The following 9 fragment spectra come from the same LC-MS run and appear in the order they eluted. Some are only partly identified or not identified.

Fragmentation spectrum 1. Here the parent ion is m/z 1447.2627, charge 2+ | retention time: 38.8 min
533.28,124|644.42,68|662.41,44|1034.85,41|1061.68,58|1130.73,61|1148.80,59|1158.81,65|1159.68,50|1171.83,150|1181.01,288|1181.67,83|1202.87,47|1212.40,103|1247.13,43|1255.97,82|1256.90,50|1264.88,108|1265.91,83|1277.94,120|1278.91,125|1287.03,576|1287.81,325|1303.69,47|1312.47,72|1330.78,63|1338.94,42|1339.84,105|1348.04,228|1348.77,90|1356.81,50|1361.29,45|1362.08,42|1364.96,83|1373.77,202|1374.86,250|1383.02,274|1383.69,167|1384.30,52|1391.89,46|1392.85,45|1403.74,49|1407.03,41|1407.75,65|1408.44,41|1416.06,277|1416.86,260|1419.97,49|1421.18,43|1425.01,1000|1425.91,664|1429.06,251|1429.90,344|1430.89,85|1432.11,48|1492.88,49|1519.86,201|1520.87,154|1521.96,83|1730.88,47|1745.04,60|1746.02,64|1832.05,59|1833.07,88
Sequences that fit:
- TPALSPQ(deam)RPLTTQQPQSGTLKEPDSSK (prob. 0.75)
- TPALSPQRPLTTQQPQSGTLKEPDSSK as its M+1 isotope (prob. 0.10)
Either deamidation, or the instrument picked a heavier isotope.
Species: Mus musculus | Precursor neutral mass: 2892.511 Da
What each peak is, taking the likeliest candidate: {"y(5)": 533.28, "y(6)-H2O": 644.42, "y(6)": 662.41, "y(10)": 1061.68, "y(11)-H2O": 1130.73, "y(11)": 1148.80, "b(12)": 1264.88, "b(12)+i": 1265.91, "b(24)²⁺": 1287.03, "b(25)²⁺": 1330.78, "y(13)-NH3": 1356.81, "y(13)": 1373.77, "b(13)-H2O": 1374.86, "b(13)": 1392.85, "a(14)": 1492.88, "y(16)": 1730.88, "b(16)": 1746.02, "y(17)": 1832.05, "b(17)": 1833.07}

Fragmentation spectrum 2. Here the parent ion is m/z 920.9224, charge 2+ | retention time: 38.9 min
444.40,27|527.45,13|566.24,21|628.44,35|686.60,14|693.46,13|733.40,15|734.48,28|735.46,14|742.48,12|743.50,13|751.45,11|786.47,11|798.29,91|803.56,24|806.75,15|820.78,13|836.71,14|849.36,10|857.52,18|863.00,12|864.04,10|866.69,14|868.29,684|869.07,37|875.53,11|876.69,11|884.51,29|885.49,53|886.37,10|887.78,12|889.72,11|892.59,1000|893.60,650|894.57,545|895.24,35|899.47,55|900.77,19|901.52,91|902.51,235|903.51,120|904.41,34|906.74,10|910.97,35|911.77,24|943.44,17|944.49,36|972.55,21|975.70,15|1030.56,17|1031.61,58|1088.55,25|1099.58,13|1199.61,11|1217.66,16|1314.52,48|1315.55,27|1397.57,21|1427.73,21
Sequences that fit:
- VENALN(deam)NLDDNPSPGDR (prob. 0.75)
- VENALNN(deam)LDDNPSPGDR (prob. 0.10)
Same sequence; the site is what is uncertain.
Species: Mus musculus | Precursor neutral mass: 1839.830 Da
What each peak is, taking the likeliest candidate: {"y(4)": 444.40, "y(6)": 628.44, "y(15)-H2O²⁺ or y(15)-NH3²⁺": 798.29, "y(9)": 972.55, "y(12)": 1314.52, "y(12)+i": 1315.55, "b(13)": 1397.57, "y(13)": 1427.73}

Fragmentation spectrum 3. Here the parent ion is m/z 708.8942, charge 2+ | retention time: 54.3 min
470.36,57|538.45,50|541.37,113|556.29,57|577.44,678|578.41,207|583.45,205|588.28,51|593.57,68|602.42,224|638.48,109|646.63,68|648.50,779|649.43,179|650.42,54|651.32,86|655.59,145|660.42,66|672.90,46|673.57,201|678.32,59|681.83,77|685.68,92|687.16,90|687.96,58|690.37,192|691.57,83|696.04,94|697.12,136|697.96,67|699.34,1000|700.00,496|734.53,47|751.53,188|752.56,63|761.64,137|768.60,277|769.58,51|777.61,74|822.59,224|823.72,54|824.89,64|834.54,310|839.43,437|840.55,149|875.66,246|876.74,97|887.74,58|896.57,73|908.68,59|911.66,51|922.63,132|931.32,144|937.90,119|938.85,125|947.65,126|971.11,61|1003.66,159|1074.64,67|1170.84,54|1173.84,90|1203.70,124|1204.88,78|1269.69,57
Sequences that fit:
- LVEAQNIAPSFVK as its M+1 isotope (prob. 0.90)
Chemical formula: C65H106N16O19 | Matched intensity: 60% | Species: Mus musculus | Precursor neutral mass: 1415.774 Da (M+1 peak)
What each peak is: {"b(5)": 541.37, "y(5)": 577.44, "y(5)+i": 578.41, "y(11)²⁺": 602.42, "b(6)-NH3": 638.48, "y(6)": 648.50, "y(6)+i": 649.43, "b(6)": 655.59, "parent-H2O²⁺": 699.34, "b(7)-NH3": 751.53, "b(7)-NH3+i": 752.56, "y(7)": 761.64, "b(7)": 768.60, "b(7)+i": 769.58, "b(8)-NH3": 822.59, "b(8)-NH3+i": 823.72, "b(8)": 839.43, "b(8)+i": 840.55, "y(8)": 875.66, "y(8)+i": 876.74, "a(9)": 908.68, "y(9)": 1003.66, "y(10)": 1074.64, "b(11)": 1170.84, "y(11)": 1203.70, "y(11)+i": 1204.88, "b(12)": 1269.69}

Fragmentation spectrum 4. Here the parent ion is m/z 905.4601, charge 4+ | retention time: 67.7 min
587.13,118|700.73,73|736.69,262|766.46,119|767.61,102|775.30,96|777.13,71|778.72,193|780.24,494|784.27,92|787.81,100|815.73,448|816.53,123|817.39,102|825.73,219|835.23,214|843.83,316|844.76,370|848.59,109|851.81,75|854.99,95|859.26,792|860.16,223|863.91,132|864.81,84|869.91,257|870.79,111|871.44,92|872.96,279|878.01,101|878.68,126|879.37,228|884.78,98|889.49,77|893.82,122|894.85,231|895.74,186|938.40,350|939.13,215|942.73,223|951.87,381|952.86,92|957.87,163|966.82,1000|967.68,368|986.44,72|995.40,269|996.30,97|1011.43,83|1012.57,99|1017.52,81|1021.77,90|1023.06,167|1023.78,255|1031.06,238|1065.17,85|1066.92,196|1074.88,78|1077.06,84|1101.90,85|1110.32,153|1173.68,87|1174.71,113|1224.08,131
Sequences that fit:
- AQHTLPQDPAIVQ(deam)SSLGSASASPFQPHVPYSPFR (prob. 0.20)
- AQ(deam)HTLPQDPAIVQSSLGSASASPFQPHVPYSPFR (prob. 0.20)
- AQHTLPQ(deam)DPAIVQSSLGSASASPFQPHVPYSPFR (prob. 0.15)
- AQHTLPQDPAIVQSSLGSASASPFQ(deam)PHVPYSPFR (prob. 0.15)
Same sequence; the site is what is uncertain.
Precursor neutral mass: 3617.811 Da
What each peak is, taking the likeliest candidate: {"b(13)²⁺": 700.73, "y(6)": 766.46, "y(13)²⁺": 780.24, "y(14)²⁺": 815.73, "b(16)²⁺": 844.76, "y(15)²⁺": 859.26, "b(17)²⁺": 872.96, "y(17)²⁺": 938.40, "b(19)²⁺ or b(28)³⁺": 951.87, "y(18)²⁺": 966.82, "b(20)-H2O²⁺": 986.44, "b(20)²⁺": 995.40, "y(19)²⁺": 1023.06, "b(21)²⁺": 1031.06, "b(22)²⁺": 1074.88, "y(21)²⁺": 1110.32, "y(22)²⁺": 1174.71, "y(23)²⁺": 1224.08}

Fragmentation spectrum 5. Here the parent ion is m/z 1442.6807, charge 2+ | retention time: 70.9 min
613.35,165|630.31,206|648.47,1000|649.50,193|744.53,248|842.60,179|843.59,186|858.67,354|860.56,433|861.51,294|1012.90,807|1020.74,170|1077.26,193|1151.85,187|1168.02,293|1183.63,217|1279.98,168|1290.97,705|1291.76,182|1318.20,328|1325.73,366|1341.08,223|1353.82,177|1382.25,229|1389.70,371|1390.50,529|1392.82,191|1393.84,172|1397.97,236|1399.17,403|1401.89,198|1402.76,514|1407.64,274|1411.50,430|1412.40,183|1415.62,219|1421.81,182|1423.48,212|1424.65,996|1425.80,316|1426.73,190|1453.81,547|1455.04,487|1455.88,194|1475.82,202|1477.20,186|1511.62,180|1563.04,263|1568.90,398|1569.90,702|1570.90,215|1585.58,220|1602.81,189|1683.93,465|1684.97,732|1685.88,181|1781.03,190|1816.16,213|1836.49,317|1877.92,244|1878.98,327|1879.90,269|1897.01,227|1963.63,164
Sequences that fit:
- SSEMN(deam)VLVPQDDDYREFPIPEQFK (prob. 0.65)
- SSEMNVLVPQDDDYREFPIPEQFK as its M+1 isotope (prob. 0.20)
Either deamidation, or the instrument picked a heavier isotope.
Species: Mus musculus | Precursor neutral mass: 2883.347 Da
What each peak is, taking the likeliest candidate: {"y(5)": 648.47, "y(6)-NH3 or b(7)-H2O": 744.53, "y(13)²⁺": 842.60, "b(8)-H2O": 843.59, "y(7)": 858.67, "b(8)": 861.51, "y(16)²⁺": 1012.90, "b(11)-H2O": 1183.63, "y(10) or y(21)²⁺": 1290.97, "y(23)²⁺": 1399.17, "y(11)": 1453.81, "y(12)": 1568.90, "y(13)": 1683.93, "y(14)-H2O": 1781.03}

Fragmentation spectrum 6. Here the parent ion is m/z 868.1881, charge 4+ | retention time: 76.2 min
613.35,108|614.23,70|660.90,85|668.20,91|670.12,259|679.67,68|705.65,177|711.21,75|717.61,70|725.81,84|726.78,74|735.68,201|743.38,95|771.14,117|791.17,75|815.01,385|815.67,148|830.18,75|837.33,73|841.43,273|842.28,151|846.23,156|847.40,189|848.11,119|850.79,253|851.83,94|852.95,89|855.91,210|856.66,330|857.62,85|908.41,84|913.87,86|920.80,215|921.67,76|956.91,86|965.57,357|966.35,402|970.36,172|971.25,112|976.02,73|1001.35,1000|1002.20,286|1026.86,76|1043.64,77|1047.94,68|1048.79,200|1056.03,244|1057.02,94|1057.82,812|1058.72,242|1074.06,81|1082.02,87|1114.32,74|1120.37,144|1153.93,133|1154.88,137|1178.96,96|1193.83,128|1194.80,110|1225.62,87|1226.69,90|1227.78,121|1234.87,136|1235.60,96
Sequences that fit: unknown
Precursor neutral mass: 3468.723 Da

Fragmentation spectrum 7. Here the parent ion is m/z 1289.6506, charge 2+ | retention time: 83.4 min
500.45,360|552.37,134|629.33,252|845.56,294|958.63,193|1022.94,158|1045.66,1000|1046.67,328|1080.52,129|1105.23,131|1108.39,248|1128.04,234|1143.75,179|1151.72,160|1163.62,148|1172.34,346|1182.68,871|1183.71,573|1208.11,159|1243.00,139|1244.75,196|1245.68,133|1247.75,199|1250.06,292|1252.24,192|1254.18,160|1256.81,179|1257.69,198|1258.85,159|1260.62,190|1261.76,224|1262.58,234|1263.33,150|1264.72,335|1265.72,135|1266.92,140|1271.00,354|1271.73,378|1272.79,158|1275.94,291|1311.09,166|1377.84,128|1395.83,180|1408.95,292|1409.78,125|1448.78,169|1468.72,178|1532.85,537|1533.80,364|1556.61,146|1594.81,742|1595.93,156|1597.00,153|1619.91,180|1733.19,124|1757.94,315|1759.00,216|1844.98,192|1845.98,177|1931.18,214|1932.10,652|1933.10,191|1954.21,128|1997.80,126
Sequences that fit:
- AYGAGLLSSYGELLHSLSEEPEVR as its M+1 isotope (prob. 0.99)
Chemical formula: C114H177N29O39 | Matched intensity: 62% | Species: Mus musculus | Precursor neutral mass: 2577.287 Da (M+1 peak)
What each peak is: {"y(4)": 500.45, "y(5)": 629.33, "y(7)": 845.56, "y(8)": 958.63, "y(9)": 1045.66, "y(9)+i": 1046.67, "y(20)²⁺": 1108.39, "y(21)²⁺ or b(22)-H2O²⁺": 1143.75, "b(12)-H2O": 1151.72, "y(22)²⁺": 1172.34, "y(10)": 1182.68, "y(10)+i": 1183.71, "b(13)-H2O": 1264.72, "b(13)-H2O+i": 1265.72, "b(14)-H2O": 1377.84, "b(14)": 1395.83, "y(12)": 1408.95, "y(12)+i": 1409.78, "b(15)": 1532.85, "b(15)+i": 1533.80, "y(14)": 1594.81, "y(14)+i": 1595.93, "b(16)": 1619.91, "b(17)": 1733.19, "y(15)": 1757.94, "y(15)+i": 1759.00, "y(16)": 1844.98, "y(16)+i": 1845.98, "b(19)-H2O": 1931.18, "y(17)": 1932.10, "y(17)+i": 1933.10}

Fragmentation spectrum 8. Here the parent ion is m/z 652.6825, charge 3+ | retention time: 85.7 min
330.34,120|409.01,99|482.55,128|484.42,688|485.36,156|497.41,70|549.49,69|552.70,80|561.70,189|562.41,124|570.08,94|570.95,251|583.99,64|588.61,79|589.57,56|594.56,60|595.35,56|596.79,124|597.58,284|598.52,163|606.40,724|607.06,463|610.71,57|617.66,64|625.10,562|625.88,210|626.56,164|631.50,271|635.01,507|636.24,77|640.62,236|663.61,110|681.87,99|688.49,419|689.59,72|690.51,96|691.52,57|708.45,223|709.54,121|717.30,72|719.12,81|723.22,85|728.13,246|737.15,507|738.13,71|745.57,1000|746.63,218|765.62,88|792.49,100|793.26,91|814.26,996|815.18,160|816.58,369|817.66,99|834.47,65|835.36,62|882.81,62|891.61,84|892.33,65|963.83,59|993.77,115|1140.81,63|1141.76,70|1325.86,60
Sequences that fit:
- GGNTPPALGDLFAGGFPVLR (prob. 0.99)
Chemical formula: C90H138N24O25 | Matched intensity: 72% | Species: Mus musculus | Precursor neutral mass: 1955.026 Da
What each peak is: {"b(4)": 330.34, "y(8)²⁺": 409.01, "y(9)²⁺": 482.55, "y(4)": 484.42, "y(4)+i": 485.36, "b(11)²⁺": 497.41, "b(12)²⁺": 570.95, "y(11)²⁺": 596.79, "b(13)-H2O²⁺": 597.58, "b(13)²⁺": 606.40, "y(12)²⁺": 625.10, "y(5)": 631.50, "b(14)²⁺": 635.01, "b(15)²⁺": 663.61, "y(13)²⁺": 681.87, "y(6)": 688.49, "y(6)+i": 689.59, "b(8)-H2O": 690.51, "b(8)": 708.45, "b(8)+i": 709.54, "b(16)-H2O²⁺": 728.13, "b(16)²⁺": 737.15, "y(7)": 745.57, "y(7)+i": 746.63, "y(15)²⁺": 765.62, "y(16)²⁺": 814.26, "y(8)": 816.58, "y(8)+i": 817.66, "b(19)²⁺": 891.61, "b(12)": 1140.81, "b(15)": 1325.86}

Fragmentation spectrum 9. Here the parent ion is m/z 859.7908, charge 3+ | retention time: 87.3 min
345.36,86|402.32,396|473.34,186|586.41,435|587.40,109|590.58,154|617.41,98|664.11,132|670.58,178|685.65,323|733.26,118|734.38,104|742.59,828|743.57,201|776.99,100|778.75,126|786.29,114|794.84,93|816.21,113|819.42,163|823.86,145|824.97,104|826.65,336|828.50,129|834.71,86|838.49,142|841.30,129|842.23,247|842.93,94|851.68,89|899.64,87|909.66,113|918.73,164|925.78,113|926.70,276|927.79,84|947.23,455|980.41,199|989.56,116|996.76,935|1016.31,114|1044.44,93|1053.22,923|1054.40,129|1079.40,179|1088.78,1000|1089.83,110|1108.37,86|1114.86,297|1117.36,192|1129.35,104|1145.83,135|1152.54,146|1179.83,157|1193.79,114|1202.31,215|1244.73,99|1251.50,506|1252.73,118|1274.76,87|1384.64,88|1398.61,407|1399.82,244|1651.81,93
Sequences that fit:
- TFTPGQGNN(deam)AYVFPGVALGVIAGGIR (prob. 0.45)
- TFTPGQGN(deam)NAYVFPGVALGVIAGGIR (prob. 0.35)
- TFTPGQ(deam)GNNAYVFPGVALGVIAGGIR (prob. 0.15)
Same sequence; the site is what is uncertain.
Species: Mus musculus | Precursor neutral mass: 2576.351 Da
What each peak is, taking the likeliest candidate: {"y(3)": 345.36, "y(4)": 402.32, "y(5)": 473.34, "y(6)": 586.41, "y(6)+i": 587.40, "y(13)²⁺": 590.58, "y(14)²⁺": 664.11, "y(7)": 685.65, "y(8)": 742.59, "y(8)+i": 743.57, "b(15)²⁺": 776.99, "b(16)²⁺": 826.65, "y(10)-NH3 or b(18)-H2O²⁺": 909.66, "b(18)²⁺": 918.73, "y(10)": 926.70, "y(10)+i": 927.79, "b(19)²⁺": 947.23, "b(10)": 989.56, "b(20)²⁺": 996.76, "b(21)²⁺": 1053.22, "b(22)²⁺": 1088.78, "b(23)-H2O²⁺": 1108.37, "y(23)²⁺": 1114.86, "b(23)²⁺": 1117.36, "b(24)²⁺": 1145.83, "b(11)": 1152.54, "y(13)": 1179.83, "b(25)²⁺": 1202.31, "b(12)": 1251.50, "b(13)": 1398.61, "b(16)": 1651.81}

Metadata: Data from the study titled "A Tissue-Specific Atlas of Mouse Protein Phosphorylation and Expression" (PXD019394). The sample is from Mus musculus. Tissue protein extracts separated by SDS-PAGE (65 µg), gel slices digested in-gel with trypsin; phosphopeptides enriched by SCX fractionation and IMAC; LC-MS/MS on LTQ-Velos-Orbitrap. Conditions of this sample: run type: fraction series; material: brain; extract: whole proteome, in-gel tryptic digest; fraction: 7. The protease here was trypsin. Precursor fragmentation: CID. The fragment scans are low resolution (about ±0.5 m/z).